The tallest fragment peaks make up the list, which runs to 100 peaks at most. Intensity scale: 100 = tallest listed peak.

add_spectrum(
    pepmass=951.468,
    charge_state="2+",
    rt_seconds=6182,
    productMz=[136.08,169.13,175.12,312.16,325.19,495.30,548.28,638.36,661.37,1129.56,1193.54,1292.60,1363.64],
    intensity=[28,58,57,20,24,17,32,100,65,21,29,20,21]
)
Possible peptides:
* VDPVQAVLDETM[Oxidation]GLGADR | strong, 90%
PTMs: oxidation on M12
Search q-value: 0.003
Measured neutral mass: 1900.921 Da
Order taken from the database: V1-P3, V4-Q5, L8-D17
Annotated peaks:
- y1, 175.12
- b3, 312.16
- y11, 1193.54
- y12, 1292.60
- y13, 1363.64

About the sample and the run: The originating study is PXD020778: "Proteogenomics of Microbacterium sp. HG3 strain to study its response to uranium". This one is from Microbacterium sp. The protein sample was treated with trypsin for digestion. The peptides were measured on Q Exactive HF.